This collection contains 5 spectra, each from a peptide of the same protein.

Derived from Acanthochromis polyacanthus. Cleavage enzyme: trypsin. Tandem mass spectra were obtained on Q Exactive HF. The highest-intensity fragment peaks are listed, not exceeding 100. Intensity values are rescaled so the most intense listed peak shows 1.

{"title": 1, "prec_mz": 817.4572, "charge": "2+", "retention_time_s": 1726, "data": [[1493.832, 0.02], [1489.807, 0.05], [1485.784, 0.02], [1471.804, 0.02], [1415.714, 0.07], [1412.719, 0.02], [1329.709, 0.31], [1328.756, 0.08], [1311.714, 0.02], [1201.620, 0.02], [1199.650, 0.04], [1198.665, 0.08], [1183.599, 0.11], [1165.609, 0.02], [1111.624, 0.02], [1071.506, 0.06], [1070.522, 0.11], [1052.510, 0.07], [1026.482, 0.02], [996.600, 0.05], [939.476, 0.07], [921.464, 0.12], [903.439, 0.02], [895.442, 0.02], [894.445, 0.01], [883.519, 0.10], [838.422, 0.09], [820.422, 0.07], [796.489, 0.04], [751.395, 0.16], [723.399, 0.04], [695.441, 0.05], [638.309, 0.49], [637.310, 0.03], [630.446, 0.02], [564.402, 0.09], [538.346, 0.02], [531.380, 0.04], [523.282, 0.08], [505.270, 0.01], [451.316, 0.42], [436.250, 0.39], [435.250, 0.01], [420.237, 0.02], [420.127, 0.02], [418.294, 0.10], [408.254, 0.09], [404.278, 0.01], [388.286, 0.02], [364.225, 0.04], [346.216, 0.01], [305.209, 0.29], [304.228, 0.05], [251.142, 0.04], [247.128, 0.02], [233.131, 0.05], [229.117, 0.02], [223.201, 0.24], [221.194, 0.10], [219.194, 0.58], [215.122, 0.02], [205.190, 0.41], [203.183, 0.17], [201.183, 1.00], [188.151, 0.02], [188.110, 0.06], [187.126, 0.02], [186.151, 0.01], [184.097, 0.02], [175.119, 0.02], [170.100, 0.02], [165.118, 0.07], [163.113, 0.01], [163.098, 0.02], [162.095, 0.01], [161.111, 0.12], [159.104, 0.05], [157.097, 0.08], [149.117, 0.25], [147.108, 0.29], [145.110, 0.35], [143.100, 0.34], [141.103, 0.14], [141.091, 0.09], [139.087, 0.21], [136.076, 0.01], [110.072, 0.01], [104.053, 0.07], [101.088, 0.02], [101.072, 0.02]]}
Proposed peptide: [iTRAQ8plex]-MSDISTMLK[iTRAQ8plex] (confident, 99%)
Fragment assignments: 104.053 [imm. M], 305.209 [cleaved tag], 408.254 [a1], 436.250 [b1], 451.316 [y1], 505.270 [b2-H2O], 523.282 [b2], 564.402 [y2], 638.309 [b3], 695.441 [y3], 723.399 [a4], 751.395 [b4], 796.489 [y4], 820.422 [b5-H2O], 838.422 [b5], 883.519 [y5], 921.464 [b6-H2O], 939.476 [b6], 996.600 [y6], 1052.510 [b7-H2O], 1070.522 [b7], 1111.624 [y7], 1183.599 [b8], 1198.665 [y8]

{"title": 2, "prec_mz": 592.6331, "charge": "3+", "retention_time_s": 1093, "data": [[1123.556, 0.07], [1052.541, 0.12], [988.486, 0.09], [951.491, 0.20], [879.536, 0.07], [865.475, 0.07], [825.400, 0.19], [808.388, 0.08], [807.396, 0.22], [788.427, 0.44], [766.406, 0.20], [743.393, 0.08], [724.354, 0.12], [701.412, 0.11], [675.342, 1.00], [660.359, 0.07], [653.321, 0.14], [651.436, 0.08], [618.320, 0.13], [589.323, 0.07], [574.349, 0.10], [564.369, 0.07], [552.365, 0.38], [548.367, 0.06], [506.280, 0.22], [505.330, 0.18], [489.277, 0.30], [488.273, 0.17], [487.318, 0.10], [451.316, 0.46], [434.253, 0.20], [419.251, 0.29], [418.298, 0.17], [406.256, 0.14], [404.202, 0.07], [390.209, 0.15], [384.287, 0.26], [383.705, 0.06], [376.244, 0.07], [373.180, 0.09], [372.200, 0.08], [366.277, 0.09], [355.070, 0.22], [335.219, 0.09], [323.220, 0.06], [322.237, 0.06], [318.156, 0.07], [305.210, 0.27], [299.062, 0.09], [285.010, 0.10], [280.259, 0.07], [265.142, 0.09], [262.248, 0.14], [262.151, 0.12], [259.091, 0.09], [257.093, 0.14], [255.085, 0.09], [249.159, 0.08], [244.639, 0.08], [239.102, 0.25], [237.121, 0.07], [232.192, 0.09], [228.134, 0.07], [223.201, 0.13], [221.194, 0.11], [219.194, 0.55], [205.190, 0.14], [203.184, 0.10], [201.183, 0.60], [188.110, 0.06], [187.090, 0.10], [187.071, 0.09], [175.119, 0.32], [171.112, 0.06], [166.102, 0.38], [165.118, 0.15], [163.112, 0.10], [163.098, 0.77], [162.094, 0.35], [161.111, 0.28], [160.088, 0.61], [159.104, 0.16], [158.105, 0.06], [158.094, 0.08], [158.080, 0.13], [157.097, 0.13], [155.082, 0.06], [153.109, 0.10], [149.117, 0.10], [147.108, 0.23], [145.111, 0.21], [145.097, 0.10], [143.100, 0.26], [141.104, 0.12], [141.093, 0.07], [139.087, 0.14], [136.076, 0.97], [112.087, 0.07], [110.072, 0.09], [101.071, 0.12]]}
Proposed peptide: [iTRAQ8plex]-NSM[Oxidation]ATYLGEVQSR (confident, 99%)
Fragment assignments: 101.071 [imm. Q], 112.087 [imm. R-NH3], 136.076 [imm. Y], 158.094 [y1-NH3], 175.119 [y1], 262.151 [y2], 305.210 [cleaved tag], 372.200 [y3-H2O], 373.180 [y3-NH3], 390.209 [y3], 419.251 [b1], 488.273 [b2-H2O], 489.277 [y4], 506.280 [b2], 589.323 [b3-CH4SO], 618.320 [y5], 653.321 [b3], 660.359 [b4-CH4SO], 675.342 [y6], 724.354 [b4], 788.427 [y7], 807.396 [b5-H2O], 808.388 [b5-NH3], 825.400 [b5], 951.491 [y8], 988.486 [b6], 1052.541 [y9], 1123.556 [y10]

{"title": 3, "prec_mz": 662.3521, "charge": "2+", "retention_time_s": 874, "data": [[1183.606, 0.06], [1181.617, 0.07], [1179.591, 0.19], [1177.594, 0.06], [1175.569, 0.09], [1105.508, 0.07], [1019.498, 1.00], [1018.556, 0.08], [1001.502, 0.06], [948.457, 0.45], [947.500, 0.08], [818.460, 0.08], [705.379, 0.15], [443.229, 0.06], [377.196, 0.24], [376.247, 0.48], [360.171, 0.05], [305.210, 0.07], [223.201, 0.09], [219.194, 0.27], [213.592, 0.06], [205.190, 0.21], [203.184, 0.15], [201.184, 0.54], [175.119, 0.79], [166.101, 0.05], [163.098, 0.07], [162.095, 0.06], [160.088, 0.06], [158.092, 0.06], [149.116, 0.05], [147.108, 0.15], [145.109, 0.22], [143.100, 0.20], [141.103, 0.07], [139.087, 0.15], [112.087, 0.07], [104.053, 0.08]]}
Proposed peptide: [iTRAQ8plex]-ASQNLEAMR (confident, 99%)
Fragment assignments: 104.053 [imm. M], 112.087 [imm. R-NH3], 158.092 [y1-NH3], 175.119 [y1], 305.210 [cleaved tag], 360.171 [y3-NH3], 376.247 [b1], 377.196 [y3], 705.379 [b4], 818.460 [b5], 947.500 [b6], 948.457 [y8], 1001.502 [b7-NH3], 1018.556 [b7]

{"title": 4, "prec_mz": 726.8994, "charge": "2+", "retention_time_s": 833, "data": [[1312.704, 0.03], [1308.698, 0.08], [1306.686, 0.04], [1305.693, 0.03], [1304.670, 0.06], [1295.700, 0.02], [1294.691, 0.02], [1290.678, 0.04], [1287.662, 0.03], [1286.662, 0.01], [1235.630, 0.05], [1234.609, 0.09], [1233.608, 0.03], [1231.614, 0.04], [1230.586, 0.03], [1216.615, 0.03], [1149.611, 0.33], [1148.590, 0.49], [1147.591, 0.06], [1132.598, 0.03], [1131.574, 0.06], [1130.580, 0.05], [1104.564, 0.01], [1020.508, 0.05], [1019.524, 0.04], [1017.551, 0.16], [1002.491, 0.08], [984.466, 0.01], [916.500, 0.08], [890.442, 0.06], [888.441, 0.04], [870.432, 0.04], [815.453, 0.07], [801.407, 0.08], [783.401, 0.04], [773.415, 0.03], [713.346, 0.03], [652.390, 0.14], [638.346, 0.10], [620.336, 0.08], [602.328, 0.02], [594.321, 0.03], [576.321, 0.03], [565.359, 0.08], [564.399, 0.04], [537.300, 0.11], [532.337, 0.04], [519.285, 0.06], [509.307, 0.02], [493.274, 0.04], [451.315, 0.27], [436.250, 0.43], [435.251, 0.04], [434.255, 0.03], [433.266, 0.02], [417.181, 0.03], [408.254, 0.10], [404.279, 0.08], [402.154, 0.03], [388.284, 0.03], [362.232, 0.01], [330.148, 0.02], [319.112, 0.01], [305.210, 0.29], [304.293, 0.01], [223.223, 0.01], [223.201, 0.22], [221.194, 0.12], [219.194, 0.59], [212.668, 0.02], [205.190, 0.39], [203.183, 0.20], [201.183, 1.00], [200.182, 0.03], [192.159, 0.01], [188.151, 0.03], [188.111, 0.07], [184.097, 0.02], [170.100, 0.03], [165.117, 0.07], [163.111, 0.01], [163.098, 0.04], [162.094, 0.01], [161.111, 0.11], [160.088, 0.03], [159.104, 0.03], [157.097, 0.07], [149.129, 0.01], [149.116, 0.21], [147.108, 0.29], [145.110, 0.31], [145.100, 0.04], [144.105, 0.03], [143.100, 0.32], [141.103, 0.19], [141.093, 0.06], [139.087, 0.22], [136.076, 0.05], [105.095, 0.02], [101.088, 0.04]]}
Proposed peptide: [iTRAQ8plex]-MTTYSNK[iTRAQ8plex] (confident, 99%)
Fragment assignments: 136.076 [imm. Y], 305.210 [cleaved tag], 408.254 [a1], 436.250 [b1], 451.315 [y1], 509.307 [a2], 519.285 [b2-H2O], 537.300 [b2], 565.359 [y2], 620.336 [b3-H2O], 638.346 [b3], 652.390 [y3], 773.415 [a4], 783.401 [b4-H2O], 801.407 [b4], 815.453 [y4], 870.432 [b5-H2O], 888.441 [b5], 916.500 [y5], 984.466 [b6-H2O], 1002.491 [b6], 1017.551 [y6]

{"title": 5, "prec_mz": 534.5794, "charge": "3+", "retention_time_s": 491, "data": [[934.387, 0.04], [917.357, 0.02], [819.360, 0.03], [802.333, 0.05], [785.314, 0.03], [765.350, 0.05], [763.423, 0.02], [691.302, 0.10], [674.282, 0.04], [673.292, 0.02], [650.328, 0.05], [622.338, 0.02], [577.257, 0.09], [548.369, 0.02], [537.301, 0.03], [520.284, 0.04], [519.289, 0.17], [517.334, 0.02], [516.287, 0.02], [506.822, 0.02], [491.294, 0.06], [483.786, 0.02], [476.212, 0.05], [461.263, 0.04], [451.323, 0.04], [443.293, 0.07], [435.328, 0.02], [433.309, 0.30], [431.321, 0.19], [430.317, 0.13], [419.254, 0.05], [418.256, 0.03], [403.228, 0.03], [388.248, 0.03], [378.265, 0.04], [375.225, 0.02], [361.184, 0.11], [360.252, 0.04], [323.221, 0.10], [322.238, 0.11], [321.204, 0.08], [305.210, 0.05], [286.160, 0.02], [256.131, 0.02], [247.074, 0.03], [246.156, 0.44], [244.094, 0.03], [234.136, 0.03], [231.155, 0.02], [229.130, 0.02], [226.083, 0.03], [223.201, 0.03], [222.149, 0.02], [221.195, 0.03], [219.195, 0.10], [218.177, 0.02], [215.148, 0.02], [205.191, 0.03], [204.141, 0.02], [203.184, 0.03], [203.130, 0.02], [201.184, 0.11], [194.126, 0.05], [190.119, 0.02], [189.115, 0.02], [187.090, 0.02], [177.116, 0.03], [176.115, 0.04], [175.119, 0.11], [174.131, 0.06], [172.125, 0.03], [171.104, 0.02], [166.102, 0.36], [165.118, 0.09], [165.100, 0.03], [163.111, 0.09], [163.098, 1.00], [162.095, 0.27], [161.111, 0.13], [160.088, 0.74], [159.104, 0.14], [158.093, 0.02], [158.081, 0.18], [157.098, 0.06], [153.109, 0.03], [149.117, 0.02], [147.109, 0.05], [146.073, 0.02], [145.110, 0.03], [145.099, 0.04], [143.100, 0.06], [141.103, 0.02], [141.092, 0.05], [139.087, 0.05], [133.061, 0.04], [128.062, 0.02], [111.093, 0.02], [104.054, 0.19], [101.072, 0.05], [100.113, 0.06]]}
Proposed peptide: [iTRAQ8plex]-TMMDQNTDDAR (confident, 99%)
Fragment assignments: 101.072 [imm. Q], 104.054 [imm. M], 158.093 [y1-NH3], 175.119 [y1], 229.130 [y2-NH3], 246.156 [y2], 305.210 [cleaved tag], 361.184 [y3], 378.265 [a1], 476.212 [y4], 519.289 [b2-H2O], 537.301 [b2], 577.257 [y5], 650.328 [b3-H2O], 673.292 [y6-H2O], 691.302 [y6], 802.333 [y7-NH3], 819.360 [y7], 917.357 [y8-NH3], 934.387 [y8]

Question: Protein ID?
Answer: Apolipoprotein Eb (A0A3Q1F5C2).

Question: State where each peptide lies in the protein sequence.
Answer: TMMDQNTDDAR (125-135), MTTYSNK (138-144), NSMATYLGEVQSR (158-170), ASQNLEAMR (171-179), MSDISTMLK (197-205).

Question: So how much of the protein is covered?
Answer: The peptides cover 49 of the 268 residues, i.e. 18%.